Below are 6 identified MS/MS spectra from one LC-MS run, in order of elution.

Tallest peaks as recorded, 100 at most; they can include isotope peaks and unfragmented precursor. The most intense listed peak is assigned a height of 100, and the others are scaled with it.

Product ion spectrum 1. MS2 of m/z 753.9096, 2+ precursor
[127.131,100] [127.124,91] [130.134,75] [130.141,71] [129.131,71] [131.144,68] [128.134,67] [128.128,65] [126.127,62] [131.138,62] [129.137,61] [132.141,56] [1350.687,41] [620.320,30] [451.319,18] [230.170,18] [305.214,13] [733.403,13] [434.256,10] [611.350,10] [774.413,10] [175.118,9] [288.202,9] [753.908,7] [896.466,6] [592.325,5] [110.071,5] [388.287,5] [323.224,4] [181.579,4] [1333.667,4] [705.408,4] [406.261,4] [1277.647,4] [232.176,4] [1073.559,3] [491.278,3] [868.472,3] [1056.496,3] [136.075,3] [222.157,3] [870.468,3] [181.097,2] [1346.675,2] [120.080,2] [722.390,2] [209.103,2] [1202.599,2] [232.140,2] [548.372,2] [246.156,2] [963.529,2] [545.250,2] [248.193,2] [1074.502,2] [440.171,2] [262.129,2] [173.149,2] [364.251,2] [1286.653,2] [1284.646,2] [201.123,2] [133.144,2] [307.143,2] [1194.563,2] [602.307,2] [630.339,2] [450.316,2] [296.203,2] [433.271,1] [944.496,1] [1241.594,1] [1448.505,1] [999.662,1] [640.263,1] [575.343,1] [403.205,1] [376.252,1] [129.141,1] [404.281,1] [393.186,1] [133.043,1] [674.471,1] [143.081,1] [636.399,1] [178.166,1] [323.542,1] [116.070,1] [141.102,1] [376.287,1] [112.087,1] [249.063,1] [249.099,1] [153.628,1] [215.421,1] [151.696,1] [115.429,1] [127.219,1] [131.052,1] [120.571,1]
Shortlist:
* [TMTpro]-EGEIYC[Carbamidomethyl]K[TMTpro], 99%
Mass error: +0.1 ppm
Bonds covered: 6 of 6
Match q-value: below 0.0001
Neutral mass: 1505.805 Da
Assignments:
* 126.13 = reporter ion
* 127.12 = reporter ion
* 127.13 = reporter ion
* 128.13 = reporter ion
* 128.13 = reporter ion
* 129.13 = reporter ion
* 129.14 = reporter ion
* 129.14 = reporter ion
* 130.13 = reporter ion
* 130.14 = reporter ion
* 131.14 = reporter ion
* 131.14 = reporter ion
* 132.14 = reporter ion
* 133.04 = immonium C(cam)
* 133.14 = reporter ion
* 136.08 = immonium Y
* 305.21 = cleaved tag
* 406.26 = a_1
* 434.26 = b_1
* 451.32 = y_1
* 491.28 = b_2
* 592.33 = a_3
* 602.31 = b_3-18
* 611.35 = y_2
* 620.32 = b_3
* 705.41 = a_4
* 733.40 = b_4
* 753.91 = prec^2
* 774.41 = y_3
* 868.47 = a_5
* 870.47 = y_4-17
* 896.47 = b_5
* 1056.50 = b_6
* 1073.56 = y_6

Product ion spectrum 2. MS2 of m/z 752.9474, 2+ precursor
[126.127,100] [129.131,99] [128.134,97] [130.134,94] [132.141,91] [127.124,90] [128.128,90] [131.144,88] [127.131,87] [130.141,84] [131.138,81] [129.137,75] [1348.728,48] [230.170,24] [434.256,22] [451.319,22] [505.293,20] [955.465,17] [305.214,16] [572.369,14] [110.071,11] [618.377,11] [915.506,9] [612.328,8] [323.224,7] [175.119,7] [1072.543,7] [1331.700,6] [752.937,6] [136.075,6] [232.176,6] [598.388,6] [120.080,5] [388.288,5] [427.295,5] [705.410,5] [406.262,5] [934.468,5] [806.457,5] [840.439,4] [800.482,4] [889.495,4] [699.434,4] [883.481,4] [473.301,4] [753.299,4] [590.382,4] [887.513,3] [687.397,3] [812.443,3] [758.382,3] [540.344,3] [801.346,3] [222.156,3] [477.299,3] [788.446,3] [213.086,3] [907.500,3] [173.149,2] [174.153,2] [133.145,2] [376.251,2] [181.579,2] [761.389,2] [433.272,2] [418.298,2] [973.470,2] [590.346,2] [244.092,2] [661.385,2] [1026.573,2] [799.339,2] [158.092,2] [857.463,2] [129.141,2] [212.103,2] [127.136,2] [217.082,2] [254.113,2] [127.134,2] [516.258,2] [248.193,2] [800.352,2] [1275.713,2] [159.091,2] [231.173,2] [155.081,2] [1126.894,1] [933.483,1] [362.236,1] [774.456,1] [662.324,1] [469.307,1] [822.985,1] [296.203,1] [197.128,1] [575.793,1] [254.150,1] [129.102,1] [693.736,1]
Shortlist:
* [TMTpro]-EALSTTFK[TMTpro], 99%
Mass error: +0.6 ppm
Bonds covered: 7 of 7
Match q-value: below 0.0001
Neutral mass: 1503.880 Da
Assignments:
* 120.08 = immonium F
* 126.13 = reporter ion
* 127.12 = reporter ion
* 127.13 = reporter ion
* 127.13 = reporter ion
* 127.14 = reporter ion
* 128.13 = reporter ion
* 128.13 = reporter ion
* 129.13 = reporter ion
* 129.14 = reporter ion
* 129.14 = reporter ion
* 130.13 = reporter ion
* 130.14 = reporter ion
* 131.14 = reporter ion
* 131.14 = reporter ion
* 132.14 = reporter ion
* 133.15 = reporter ion
* 305.21 = cleaved tag
* 406.26 = a_1
* 434.26 = b_1
* 451.32 = y_1
* 477.30 = a_2
* 505.29 = b_2
* 590.38 = a_3
* 598.39 = y_2
* 618.38 = b_3
* 687.40 = b_4-18
* 699.43 = y_3
* 705.41 = b_4
* 788.45 = b_5-18
* 800.48 = y_4
* 806.46 = b_5
* 887.51 = y_5
* 889.50 = b_6-18
* 907.50 = b_6

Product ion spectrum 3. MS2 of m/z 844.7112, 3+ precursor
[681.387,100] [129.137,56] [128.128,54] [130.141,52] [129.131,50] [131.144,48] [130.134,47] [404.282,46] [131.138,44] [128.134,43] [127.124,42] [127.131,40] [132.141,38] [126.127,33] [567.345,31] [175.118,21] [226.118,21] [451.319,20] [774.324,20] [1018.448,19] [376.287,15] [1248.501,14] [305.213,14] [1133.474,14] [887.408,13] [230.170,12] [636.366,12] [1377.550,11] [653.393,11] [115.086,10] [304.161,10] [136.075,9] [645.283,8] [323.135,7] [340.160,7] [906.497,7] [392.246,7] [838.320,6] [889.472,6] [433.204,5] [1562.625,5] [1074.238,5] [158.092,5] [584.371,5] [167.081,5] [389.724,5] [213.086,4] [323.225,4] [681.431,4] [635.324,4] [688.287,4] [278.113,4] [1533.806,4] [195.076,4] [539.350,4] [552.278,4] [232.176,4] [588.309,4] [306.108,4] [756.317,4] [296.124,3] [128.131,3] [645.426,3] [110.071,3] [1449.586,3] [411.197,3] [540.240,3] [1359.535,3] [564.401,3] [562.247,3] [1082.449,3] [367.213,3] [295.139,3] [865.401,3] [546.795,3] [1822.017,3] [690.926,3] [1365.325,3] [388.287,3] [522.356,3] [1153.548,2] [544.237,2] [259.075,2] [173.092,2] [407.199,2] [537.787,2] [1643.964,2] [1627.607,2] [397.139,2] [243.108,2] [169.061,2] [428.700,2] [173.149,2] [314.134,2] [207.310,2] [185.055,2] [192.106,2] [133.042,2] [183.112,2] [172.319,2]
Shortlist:
* [TMTpro]-VYNPQNAEDDMIEM[Oxidation]EEER, 95%
Mass error: +0.0 ppm
Bonds covered: 10 of 17
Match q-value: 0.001
Neutral mass: 2531.112 Da
Assignments:
* 126.13 = reporter ion
* 127.12 = reporter ion
* 127.13 = reporter ion
* 128.13 = reporter ion
* 128.13 = reporter ion
* 128.13 = reporter ion
* 129.13 = reporter ion
* 129.14 = reporter ion
* 130.13 = reporter ion
* 130.14 = reporter ion
* 131.14 = reporter ion
* 131.14 = reporter ion
* 132.14 = reporter ion
* 136.08 = immonium Y
* 158.09 = y_1-17
* 175.12 = y_1
* 226.12 = PQ internal
* 243.11 = QN internal
* 278.11 = YN internal
* 304.16 = y_2
* 305.21 = cleaved tag
* 340.16 = NPQ internal
* 376.29 = a_1
* 404.28 = b_1
* 411.20 = PQNA internal
* 433.20 = y_3
* 539.35 = a_2
* 540.24 = PQNAE internal
* 544.24 = y_4-18
* 562.25 = y_4
* 567.35 = b_2
* 645.28 = y_5-64
* 653.39 = a_3
* 681.39 = b_3
* 774.32 = y_6-64
* 838.32 = y_6
* 887.41 = y_7-64
* 889.47 = b_5-17
* 906.50 = b_5
* 1018.45 = y_8-64
* 1082.45 = y_8
* 1133.47 = y_9-64
* 1248.50 = y_10-64
* 1377.55 = y_11-64
* 1562.63 = y_13-64

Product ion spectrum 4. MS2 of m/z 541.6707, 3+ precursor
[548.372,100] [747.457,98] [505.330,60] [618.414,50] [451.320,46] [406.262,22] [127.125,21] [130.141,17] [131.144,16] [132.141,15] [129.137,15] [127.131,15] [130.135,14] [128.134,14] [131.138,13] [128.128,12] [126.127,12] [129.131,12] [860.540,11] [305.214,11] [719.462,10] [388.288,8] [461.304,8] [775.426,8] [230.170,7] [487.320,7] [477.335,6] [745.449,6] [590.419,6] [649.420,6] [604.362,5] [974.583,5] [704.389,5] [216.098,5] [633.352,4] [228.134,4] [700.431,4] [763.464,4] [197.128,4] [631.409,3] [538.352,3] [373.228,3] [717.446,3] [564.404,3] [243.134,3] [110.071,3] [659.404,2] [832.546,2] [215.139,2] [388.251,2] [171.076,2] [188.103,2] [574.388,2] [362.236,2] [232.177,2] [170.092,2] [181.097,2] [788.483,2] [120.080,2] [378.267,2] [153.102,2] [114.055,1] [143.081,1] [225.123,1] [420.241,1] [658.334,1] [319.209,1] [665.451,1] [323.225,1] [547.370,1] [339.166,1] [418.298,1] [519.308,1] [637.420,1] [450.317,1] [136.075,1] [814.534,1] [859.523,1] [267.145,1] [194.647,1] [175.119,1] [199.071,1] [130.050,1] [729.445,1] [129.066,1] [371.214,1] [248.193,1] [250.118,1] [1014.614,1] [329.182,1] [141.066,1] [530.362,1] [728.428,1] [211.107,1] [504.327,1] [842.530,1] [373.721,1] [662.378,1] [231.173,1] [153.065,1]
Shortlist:
* [TMTpro]-TVIEINTPK[TMTpro], 99%
Mass error: +0.2 ppm
Bonds covered: 8 of 8
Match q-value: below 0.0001
Neutral mass: 1621.990 Da
Assignments:
* 126.13 = reporter ion
* 127.13 = reporter ion
* 127.13 = reporter ion
* 128.13 = reporter ion
* 128.13 = reporter ion
* 129.13 = reporter ion
* 129.14 = reporter ion
* 130.14 = reporter ion
* 130.14 = reporter ion
* 131.14 = reporter ion
* 131.14 = reporter ion
* 132.14 = reporter ion
* 188.10 = NT-28 internal
* 215.14 = IE-28 internal
* 216.10 = NT internal
* 225.12 = IE-18 internal
* 228.13 = IN internal
* 243.13 = IE internal
* 305.21 = cleaved tag
* 329.18 = INT internal
* 373.23 = y_4-18^2
* 373.72 = y_4-17^2
* 378.27 = a_1
* 406.26 = b_1
* 451.32 = y_1
* 477.34 = a_2
* 487.32 = b_2-18
* 505.33 = b_2
* 530.36 = y_2-18
* 548.37 = y_2
* 590.42 = a_3
* 618.41 = b_3
* 631.41 = y_3-18
* 649.42 = y_3
* 719.46 = a_4
* 729.45 = b_4-18
* 745.45 = y_4-18
* 747.46 = b_4
* 763.46 = y_4
* 832.55 = a_5
* 842.53 = b_5-18
* 859.52 = y_5-17
* 860.54 = b_5
* 974.58 = b_6

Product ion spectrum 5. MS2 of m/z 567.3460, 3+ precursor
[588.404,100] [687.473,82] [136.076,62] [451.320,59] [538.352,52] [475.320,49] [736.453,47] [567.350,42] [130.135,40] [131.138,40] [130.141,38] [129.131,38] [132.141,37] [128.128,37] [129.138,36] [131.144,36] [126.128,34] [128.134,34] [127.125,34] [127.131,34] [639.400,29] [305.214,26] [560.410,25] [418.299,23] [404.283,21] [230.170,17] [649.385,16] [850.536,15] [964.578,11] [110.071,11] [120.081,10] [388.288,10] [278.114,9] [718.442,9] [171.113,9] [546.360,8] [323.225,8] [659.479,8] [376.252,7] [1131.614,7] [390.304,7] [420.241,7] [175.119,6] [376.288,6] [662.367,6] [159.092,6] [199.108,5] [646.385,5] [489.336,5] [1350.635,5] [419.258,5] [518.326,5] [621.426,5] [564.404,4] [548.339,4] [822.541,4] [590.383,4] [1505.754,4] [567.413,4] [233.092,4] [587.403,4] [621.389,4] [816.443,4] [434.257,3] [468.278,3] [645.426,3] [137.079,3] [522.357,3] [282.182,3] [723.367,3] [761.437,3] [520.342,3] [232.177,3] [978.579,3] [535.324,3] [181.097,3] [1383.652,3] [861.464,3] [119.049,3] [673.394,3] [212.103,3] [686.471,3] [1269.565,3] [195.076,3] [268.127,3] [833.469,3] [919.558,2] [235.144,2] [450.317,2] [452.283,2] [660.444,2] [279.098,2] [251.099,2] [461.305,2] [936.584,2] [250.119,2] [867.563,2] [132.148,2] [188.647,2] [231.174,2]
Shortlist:
* [TMTpro]-LGIVYNPTSK[TMTpro], 99%
Mass error: -0.2 ppm
Bonds covered: 9 of 9
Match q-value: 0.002
Neutral mass: 1699.016 Da
Assignments:
* 126.13 = reporter ion
* 127.13 = reporter ion
* 127.13 = reporter ion
* 128.13 = reporter ion
* 128.13 = reporter ion
* 129.13 = reporter ion
* 129.14 = reporter ion
* 130.14 = reporter ion
* 130.14 = reporter ion
* 131.14 = reporter ion
* 131.14 = reporter ion
* 132.14 = reporter ion
* 132.15 = reporter ion
* 136.08 = immonium Y
* 137.08 = immonium Y+i
* 171.11 = GI internal
* 181.10 = PT-18 internal
* 199.11 = PT internal
* 212.10 = NP internal
* 250.12 = YN-28 internal
* 278.11 = YN internal
* 305.21 = cleaved tag
* 390.30 = a_1
* 418.30 = b_1
* 451.32 = y_1
* 475.32 = b_2
* 520.34 = y_2-18
* 538.35 = y_2
* 560.41 = a_3
* 567.35 = prec^3
* 588.40 = b_3
* 621.39 = y_3-18
* 639.40 = y_3
* 659.48 = a_4
* 687.47 = b_4
* 718.44 = y_4-18
* 736.45 = y_4
* 822.54 = a_5
* 833.47 = y_5-17
* 850.54 = b_5
* 936.58 = a_6
* 964.58 = b_6

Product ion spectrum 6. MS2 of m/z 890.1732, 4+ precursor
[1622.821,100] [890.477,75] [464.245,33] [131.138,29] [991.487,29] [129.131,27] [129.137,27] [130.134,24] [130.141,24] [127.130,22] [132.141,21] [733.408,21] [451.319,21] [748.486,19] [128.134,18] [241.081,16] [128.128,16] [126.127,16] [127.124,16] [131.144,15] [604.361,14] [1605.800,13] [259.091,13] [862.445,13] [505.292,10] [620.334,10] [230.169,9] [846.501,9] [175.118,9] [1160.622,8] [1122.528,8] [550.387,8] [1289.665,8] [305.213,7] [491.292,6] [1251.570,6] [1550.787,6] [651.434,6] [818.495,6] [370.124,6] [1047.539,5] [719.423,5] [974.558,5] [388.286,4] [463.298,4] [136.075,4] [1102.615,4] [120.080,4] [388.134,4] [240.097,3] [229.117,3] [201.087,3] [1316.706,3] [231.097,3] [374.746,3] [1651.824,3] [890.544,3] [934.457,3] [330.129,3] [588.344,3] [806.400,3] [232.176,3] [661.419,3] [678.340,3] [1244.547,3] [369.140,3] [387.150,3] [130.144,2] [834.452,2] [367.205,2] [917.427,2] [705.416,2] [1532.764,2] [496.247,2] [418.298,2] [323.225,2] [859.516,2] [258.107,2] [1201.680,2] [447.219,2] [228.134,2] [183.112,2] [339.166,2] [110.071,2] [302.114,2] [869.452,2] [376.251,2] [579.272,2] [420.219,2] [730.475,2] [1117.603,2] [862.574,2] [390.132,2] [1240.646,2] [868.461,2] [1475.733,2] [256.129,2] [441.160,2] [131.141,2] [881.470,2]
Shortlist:
* [TMTpro]-AEVEEEMEEEEAEEEQVVEEEPTVK[TMTpro], 99%
Mass error: +0.1 ppm
Bonds covered: 12 of 24
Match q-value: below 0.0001
Neutral mass: 3556.664 Da
Assignments:
* 126.13 = reporter ion
* 127.12 = reporter ion
* 127.13 = reporter ion
* 128.13 = reporter ion
* 128.13 = reporter ion
* 129.13 = reporter ion
* 129.14 = reporter ion
* 130.13 = reporter ion
* 130.14 = reporter ion
* 130.14 = reporter ion
* 131.14 = reporter ion
* 131.14 = reporter ion
* 131.14 = reporter ion
* 132.14 = reporter ion
* 305.21 = cleaved tag
* 330.13 = EEA internal
* 369.14 = EEQ-18 internal
* 370.12 = EEE-18 internal
* 374.75 = y_4^2
* 376.25 = b_1
* 387.15 = EEQ internal
* 388.13 = EEE internal
* 390.13 = EEM internal
* 451.32 = y_1
* 505.29 = b_2
* 550.39 = y_2
* 604.36 = b_3
* 651.43 = y_3
* 730.48 = y_4-18
* 733.41 = b_4
* 748.49 = y_4
* 834.45 = a_5
* 859.52 = y_5-18
* 862.45 = b_5
* 991.49 = b_6
* 1117.60 = y_7-18
* 1122.53 = b_7
* 1251.57 = b_8
Another precursor seems to contribute: [TMTpro]-WELLQQVDTSTR, charge 2, m/z 890.48; its peaks: y_1 175.12, y_4 464.25, y_5 579.27, b_2 620.33, y_6 678.34, y_7 806.40, b_4 846.50, y_8 934.46, b_5 974.56, y_9 1047.54, b_6 1102.62, y_10 1160.62, b_7 1201.68, y_11 1289.67, b_8 1316.71

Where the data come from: The sample was prepared from Mus musculus. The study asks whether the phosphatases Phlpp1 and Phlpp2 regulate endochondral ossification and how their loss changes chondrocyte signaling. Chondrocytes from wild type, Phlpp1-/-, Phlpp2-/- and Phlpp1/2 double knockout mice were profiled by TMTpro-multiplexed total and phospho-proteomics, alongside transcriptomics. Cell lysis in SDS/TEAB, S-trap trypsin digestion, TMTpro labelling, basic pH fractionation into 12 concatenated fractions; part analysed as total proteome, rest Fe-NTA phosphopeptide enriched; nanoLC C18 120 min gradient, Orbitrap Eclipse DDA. Experimental condition: material: chondrocytes; extract: total protein (unenriched); fraction: 09. Proteins were proteolysed with trypsin.